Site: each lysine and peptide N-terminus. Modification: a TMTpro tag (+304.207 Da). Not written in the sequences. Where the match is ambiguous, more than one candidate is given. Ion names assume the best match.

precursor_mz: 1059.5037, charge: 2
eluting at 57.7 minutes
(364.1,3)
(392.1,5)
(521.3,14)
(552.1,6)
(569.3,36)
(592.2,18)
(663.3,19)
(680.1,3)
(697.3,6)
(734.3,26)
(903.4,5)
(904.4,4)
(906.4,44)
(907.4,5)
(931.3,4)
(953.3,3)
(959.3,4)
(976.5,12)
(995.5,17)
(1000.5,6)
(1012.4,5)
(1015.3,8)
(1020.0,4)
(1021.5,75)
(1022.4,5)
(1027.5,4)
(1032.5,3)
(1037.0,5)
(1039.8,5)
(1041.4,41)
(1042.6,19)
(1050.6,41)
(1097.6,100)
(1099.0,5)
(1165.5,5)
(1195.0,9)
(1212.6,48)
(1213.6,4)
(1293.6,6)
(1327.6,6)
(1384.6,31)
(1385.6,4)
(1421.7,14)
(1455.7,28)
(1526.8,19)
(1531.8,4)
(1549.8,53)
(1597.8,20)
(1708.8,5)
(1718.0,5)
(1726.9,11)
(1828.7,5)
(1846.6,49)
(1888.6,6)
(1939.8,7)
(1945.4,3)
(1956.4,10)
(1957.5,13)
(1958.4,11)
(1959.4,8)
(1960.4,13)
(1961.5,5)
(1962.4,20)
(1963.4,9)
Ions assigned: y5 569.3; y6 697.3; y8 953.3; y10 1097.6; y11 1212.6; y12 1327.6; y13 1384.6; y14 1455.7; y15 1526.8; y16 1597.8; y17 1726.9; b1 392.1; b2 521.3; b3 592.2; b4 663.3; b5 734.3; b7 906.4; b8 1021.5; b10 1165.5; b11 1293.6; b12 1421.7; b13 1549.8; b15 1718.0; b16 1846.6; y5-NH3 552.1; y17-H2O 1708.8; b13-H2O 1531.8; b16-H2O 1828.7; a1 364.1; precursor-H2O^2+ 1050.6; b7 isotope 907.4; y11 isotope 1213.6; y13 isotope 1385.6
What it could be:
#1 SEAAAGDDGSQQQPAEPR (0.99)
Modifications: only the fixed ones
Monoisotopic mass: 2116.9946 Da
Precursor error: -0.8 ppm
Share of listed intensity explained: 72%
Measured neutral mass: 2116.993 Da
Residues whose order the peaks leave open: G9-S10, P14-A15, P17-R18

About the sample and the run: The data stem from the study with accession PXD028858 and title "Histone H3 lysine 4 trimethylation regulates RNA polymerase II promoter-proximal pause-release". organism=Mus musculus. Sample conditions: strain: E14 embryonic stem cells, DPY30-mAID; material: cells; extract: immunoprecipitate; mixed conditions: vehicle (DMSO) 0 h and auxin 8 h; anti-RNA polymerase II and IgG control pull-downs. Digestion: trypsin. The measurements used Orbitrap Fusion Lumos as the mass spectrometer and CID for fragmentation. Low-resolution MS/MS; allow 0.5 m/z on fragment masses.